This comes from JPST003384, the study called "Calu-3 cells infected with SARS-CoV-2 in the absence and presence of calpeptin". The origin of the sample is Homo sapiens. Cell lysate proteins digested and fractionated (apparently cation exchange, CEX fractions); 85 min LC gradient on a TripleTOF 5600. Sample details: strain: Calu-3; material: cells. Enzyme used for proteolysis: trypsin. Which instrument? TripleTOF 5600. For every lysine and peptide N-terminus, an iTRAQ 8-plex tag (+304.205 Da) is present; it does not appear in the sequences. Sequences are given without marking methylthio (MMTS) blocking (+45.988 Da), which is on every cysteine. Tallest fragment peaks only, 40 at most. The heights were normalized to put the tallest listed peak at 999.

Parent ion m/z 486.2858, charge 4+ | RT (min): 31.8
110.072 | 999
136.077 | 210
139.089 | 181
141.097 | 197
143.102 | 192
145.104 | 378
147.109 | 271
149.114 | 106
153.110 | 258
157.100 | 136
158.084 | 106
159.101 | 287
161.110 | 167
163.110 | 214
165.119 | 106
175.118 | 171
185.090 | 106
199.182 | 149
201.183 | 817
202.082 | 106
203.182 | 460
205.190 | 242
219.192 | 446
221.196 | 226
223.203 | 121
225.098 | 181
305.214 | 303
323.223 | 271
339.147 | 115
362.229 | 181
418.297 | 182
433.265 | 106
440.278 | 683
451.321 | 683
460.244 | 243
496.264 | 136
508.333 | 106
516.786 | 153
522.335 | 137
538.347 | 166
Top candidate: HSNLYLVATTSK
Chance of being right: 0.90
Theoretical neutral mass: 1941.1145 Da
Precursor error: -0.2 ppm
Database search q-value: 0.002
Protein: AP-1 complex subunit mu-2 (AP1M2, Q9Y6Q5)
Organism: Homo sapiens
Assigned peaks: immonium H 110.07; immonium Y 136.08; tag ion 305.21; y1 451.32; b5++ 460.24; b6++ 516.79; y2 538.35